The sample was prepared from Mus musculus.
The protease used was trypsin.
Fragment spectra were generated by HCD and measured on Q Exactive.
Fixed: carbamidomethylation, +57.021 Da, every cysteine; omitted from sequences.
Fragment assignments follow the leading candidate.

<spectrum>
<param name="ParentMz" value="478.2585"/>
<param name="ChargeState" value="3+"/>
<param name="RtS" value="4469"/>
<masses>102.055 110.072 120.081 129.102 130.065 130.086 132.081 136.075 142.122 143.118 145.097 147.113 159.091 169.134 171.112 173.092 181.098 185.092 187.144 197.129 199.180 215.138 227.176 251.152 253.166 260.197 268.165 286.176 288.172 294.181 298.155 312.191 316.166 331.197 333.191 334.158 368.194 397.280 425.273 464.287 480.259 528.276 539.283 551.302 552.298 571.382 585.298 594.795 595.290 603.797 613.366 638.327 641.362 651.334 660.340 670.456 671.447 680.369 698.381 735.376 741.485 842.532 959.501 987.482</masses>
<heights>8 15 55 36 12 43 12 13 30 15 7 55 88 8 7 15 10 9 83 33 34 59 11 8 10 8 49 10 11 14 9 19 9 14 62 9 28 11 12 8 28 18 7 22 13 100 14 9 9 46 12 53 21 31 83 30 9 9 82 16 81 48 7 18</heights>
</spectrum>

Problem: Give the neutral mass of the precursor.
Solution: M = (m/z − 1.00728) × 3 = 1431.754 Da.

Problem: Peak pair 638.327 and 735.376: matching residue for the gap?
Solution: With a residue mass of 97.053, proline (P) matches the gap of 97.049.

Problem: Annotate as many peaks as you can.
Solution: y1+ +K = 147.113, y2+ +W = 333.191, y3+ +F = 480.259, y4+ +A = 551.302, y5+ +S = 638.327, y6+ +P = 735.376, y6++ = 368.194, y10++ = 603.797, y11++ +L = 660.340, b2+ +IL = 227.176, b5+ +REE = 641.362, b6+ +G = 698.381, y1-H2O+ = 129.102, y1-NH3+ = 130.086, y2-NH3+ = 316.166, y10-H2O++ = 594.795, y10-NH3++ = 595.290, y11-H2O++ = 651.334, b6-H2O+ = 680.369, a2+ = 199.180, a5+ = 613.366, int. PS = 185.092, int. LREE = 528.276, immonium E = 102.055, immonium F = 120.081, immonium W = 159.091

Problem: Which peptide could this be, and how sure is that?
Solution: ILREEGPSAFWK
Reliability: 0.99

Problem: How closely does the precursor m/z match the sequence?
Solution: The mass error is +1.8 ppm, as the calculated m/z is 478.2576.

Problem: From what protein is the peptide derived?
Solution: Electrogenic aspartate/glutamate antiporter SLC25A12, mitochondrial (Slc25a12, Q8BH59), residues 567 to 578.

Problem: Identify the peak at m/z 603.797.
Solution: At m/z 603.797 the ion is y10++, which denotes the last 10 residues (REEGPSAFWK), charge 2+.